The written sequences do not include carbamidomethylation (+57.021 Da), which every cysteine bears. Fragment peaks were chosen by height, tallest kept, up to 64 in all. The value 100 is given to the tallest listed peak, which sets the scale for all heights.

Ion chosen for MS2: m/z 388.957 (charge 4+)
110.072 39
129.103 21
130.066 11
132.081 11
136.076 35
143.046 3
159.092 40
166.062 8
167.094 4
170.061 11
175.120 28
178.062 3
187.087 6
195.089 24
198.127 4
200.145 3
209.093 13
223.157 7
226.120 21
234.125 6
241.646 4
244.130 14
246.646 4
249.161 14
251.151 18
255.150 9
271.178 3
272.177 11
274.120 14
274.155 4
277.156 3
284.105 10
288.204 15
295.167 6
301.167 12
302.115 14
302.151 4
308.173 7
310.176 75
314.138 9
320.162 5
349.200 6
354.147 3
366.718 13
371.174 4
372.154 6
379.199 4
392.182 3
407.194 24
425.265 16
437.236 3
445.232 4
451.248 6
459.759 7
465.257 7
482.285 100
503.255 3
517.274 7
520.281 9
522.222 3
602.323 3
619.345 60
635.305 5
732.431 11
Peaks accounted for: imm. H (110.07), imm. Y (136.08), imm. W (159.09), HG-CO internal (167.09), y1 (175.12), HG internal (195.09), IH-CO internal (223.16), y4 2+ (241.65), YL-CO internal (249.16), IH internal (251.15), y2-NH3 (271.18), DW-CO internal (274.12), YL internal (277.16), y2 (288.20), DW internal (302.12), IHG internal (308.17), y5 2+ (310.18), y6 2+ (366.72), YLD internal (392.18), y3 (425.27), y10 3+ (437.24), IHGH internal (445.23), y7-NH3 2+ (451.25), y7 2+ (459.76), y4-NH3 (465.26), y4 (482.29), y8 2+ (517.27), y5-NH3 (602.32), y5 (619.35), y6 (732.43)
Best match: SRYLDWIHGHIR (90%)
Mods: none
Calculated monoisotopic mass: 1551.8059 Da
Matched intensity: 68%
Bonds covered: 9 of 11
Organism: Homo sapiens
Neutral mass: 1551.799 Da

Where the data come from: The origin of the sample is Homo sapiens. Peptides were fragmented with HCD.